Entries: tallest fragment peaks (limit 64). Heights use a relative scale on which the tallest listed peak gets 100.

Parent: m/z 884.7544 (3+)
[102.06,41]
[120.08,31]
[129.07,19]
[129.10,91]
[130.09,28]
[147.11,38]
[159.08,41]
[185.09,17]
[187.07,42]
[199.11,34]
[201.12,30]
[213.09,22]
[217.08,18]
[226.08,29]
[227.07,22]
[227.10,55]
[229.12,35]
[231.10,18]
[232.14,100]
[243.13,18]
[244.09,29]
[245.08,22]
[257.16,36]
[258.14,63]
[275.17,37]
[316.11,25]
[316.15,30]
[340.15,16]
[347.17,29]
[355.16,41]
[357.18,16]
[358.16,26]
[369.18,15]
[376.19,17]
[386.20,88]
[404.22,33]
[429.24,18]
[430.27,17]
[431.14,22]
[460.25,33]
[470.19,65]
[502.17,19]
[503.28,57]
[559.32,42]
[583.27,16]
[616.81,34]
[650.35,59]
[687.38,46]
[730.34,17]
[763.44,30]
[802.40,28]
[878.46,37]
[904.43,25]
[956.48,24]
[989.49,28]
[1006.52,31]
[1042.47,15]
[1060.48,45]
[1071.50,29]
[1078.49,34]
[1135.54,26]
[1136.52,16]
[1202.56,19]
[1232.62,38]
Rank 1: KTTVETEDSSVENPEQDLFVEQK
Confidence: high
Mods: none; Molecular formula: C112H178N28O46; Calculated mass: 2651.2450 Da; Error: -1.4 ppm; Explained intensity: 54%; Source protein: Microtubule-actin cross-linking factor 1, isoforms 1/2/3/4/5 (MACF1, Q9UPN3); Location: 2069-2091; Protein's organism: Homo sapiens; Measured neutral mass: 2651.241 Da
Assignments:
- y1, 147.11
- y2, 275.17
- y3, 404.22
- y4, 503.28
- y5, 650.35
- y6, 763.44
- y7, 878.46
- y8, 1006.52
- y10, 1232.62
- y10^2, 616.81
- b4, 430.27
- b5, 559.32
- b8, 904.43
- b10, 1078.49
- y1-18, 129.10
- y1-17, 130.09
- y2-18, 257.16
- y2-17, 258.14
- y3-18, 386.20
- y8-17, 989.49
- b10-18, 1060.48
- int. SVE, 316.15
- int. PEQ, 355.16
- int. QDL, 357.18
- int. DLF, 376.19
- int. ENPE, 470.19
- int. PEQDLF, 730.34
- imm. E, 102.06
- imm. F, 120.08

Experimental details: Organism(s): Homo sapiens. The sample: strain: primary human umbilical vein endothelial cells (HUVEC); material: cells; extract: nuclear protein fraction; treatment: untreated control; method: Q Exactive, data-dependent label-free. The digestion used trypsin. Fragmentation = HCD.